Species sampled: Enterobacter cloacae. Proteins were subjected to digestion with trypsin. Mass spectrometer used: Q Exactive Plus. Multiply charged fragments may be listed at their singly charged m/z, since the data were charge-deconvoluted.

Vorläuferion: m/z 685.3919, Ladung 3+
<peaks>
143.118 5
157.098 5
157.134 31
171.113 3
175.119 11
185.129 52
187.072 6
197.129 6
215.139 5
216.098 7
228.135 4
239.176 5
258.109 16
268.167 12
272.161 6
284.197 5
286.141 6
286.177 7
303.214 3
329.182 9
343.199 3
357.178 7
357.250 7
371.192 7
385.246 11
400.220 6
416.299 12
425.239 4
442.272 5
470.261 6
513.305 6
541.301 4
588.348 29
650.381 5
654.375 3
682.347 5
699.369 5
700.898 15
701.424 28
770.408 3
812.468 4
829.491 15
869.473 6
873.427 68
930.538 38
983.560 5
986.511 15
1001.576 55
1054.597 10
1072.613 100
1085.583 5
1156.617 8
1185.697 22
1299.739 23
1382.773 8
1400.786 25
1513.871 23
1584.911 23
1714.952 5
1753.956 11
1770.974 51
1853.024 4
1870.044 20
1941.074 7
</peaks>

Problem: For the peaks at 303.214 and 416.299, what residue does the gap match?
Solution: The peaks are 113.085 apart, matching leucine or isoleucine (L/I) with residue mass 113.084.

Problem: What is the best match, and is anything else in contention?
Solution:
  LAVGEALTNIAATQIGDIKR - 0.99

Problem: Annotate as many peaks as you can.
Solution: 1072.613 [y10] | 1001.576 [y9] | 185.129 [b2] | 1770.974 [y17] | 930.538 [y8] | 157.134 [a2] | 588.348 [y5] | 1400.786 [y13] | 1299.739 [y12] | 1584.911 [y15] | 1513.871 [y14] | 1185.697 [y11] | 1870.044 [y18] | 258.109 [GEA internal] | 829.491 [y7] | 700.898 [y13++] | 416.299 [y3] | 268.167 [ALT-H2O internal] | 1753.956 [y17-NH3] | 175.119 [y1] | 1054.597 [y10-H2O] | 329.182 [LTN internal] | 1382.773 [y13-H2O] | 1941.074 [y19] | 286.177 [ALT internal] | 357.178 [AVGE internal] | 371.192 [GEAL internal] | 216.098 [TN internal] | 513.305 [a6] | 869.473 [b9] | 286.141 [VGE internal] | 400.220 [ALTN internal] | 197.129 [LT-H2O internal] | 187.072 [GE internal] | 470.261 [b5] | 284.197 [b3] | 143.118 [AV-CO internal] | 157.098 [VG internal] | 215.139 [LT internal] | 983.560 [y9-H2O] | 1853.024 [y18-NH3] | 228.135 [NI internal] | 812.468 [y7-NH3] | 541.301 [b6] | 303.214 [y2] | 343.199 [TQI internal] | 171.113 [AV internal]

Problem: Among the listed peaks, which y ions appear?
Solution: y1, y2, y3, y5, y7, y8, y9, y10, y11, y12, y13, y14, y15, y17, y18 and y19.

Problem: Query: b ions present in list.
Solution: b2, b3, b5, b6 and b9.